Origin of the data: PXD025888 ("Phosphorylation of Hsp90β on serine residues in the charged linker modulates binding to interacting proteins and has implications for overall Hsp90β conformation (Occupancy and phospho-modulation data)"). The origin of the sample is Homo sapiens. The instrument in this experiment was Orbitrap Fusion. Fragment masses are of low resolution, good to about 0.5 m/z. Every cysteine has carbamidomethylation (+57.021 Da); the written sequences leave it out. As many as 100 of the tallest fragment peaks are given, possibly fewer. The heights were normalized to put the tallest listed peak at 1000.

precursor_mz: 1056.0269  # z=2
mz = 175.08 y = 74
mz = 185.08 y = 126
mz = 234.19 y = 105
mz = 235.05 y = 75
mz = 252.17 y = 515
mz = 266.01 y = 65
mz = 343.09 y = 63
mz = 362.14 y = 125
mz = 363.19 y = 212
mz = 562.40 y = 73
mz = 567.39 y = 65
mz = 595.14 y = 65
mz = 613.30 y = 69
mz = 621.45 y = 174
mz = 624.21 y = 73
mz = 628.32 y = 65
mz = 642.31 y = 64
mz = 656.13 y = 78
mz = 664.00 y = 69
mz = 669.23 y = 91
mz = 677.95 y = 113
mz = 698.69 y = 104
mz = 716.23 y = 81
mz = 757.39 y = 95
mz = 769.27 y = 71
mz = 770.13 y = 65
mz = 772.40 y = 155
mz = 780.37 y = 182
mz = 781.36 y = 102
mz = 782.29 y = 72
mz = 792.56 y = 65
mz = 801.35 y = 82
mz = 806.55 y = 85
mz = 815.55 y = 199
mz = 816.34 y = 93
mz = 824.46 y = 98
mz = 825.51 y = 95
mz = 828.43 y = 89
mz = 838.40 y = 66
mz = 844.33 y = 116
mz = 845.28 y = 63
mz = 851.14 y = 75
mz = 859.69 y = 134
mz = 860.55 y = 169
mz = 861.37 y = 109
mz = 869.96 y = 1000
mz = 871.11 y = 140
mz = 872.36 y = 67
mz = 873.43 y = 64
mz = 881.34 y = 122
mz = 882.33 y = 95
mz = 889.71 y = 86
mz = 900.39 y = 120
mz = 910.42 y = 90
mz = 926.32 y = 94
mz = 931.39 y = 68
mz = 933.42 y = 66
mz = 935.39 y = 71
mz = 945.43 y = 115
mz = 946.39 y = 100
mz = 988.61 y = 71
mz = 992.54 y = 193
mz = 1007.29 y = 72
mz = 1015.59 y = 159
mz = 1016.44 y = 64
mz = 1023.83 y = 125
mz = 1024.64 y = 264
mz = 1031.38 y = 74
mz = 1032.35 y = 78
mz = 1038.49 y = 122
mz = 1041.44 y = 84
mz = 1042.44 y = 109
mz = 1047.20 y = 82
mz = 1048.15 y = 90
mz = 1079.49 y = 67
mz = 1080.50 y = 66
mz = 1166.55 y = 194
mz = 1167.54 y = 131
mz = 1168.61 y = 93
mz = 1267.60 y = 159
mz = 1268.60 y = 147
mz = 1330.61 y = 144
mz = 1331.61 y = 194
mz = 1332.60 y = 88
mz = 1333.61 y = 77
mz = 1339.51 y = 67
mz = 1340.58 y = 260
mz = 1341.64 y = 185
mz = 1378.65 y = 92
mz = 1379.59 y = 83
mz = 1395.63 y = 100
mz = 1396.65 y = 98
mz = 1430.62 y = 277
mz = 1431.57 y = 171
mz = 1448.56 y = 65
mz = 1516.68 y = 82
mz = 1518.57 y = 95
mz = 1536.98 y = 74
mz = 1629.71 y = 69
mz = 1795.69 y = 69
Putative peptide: YGM(+15.99)NPHQTPAQLYTLQPK(+8.01)
Estimated confidence: confident, 99%
Mods: oxidation on M3 and a heavy SILAC label on K18 | Chemical formula: C88[13C]6H143N23[15N]2O28S | Error: -0.2 ppm | Order taken from the database: Y1-N4, P5-H6, A10-L12, Y13-Q16, P17-K18
Fragment ions: 234.19 -> y_2-H2O | 252.17 -> y_2 | 362.14 -> y_3-H2O | 363.19 -> y_3-NH3 | 677.95 -> b_12++ | 716.23 -> b_6 | 757.39 -> y_6 | 815.55 -> y_14++ | 844.33 -> b_7 | 845.28 -> b_7 13C | 945.43 -> b_8 | 1042.44 -> b_9 | 1047.20 -> precursor-H2O++ | 1166.55 -> y_10 | 1167.54 -> y_10 13C | 1267.60 -> y_11 | 1268.60 -> y_11 13C | 1378.65 -> y_12-NH3 | 1379.59 -> y_12-NH3 13C | 1395.63 -> y_12 | 1396.65 -> y_12 13C | 1629.71 -> y_14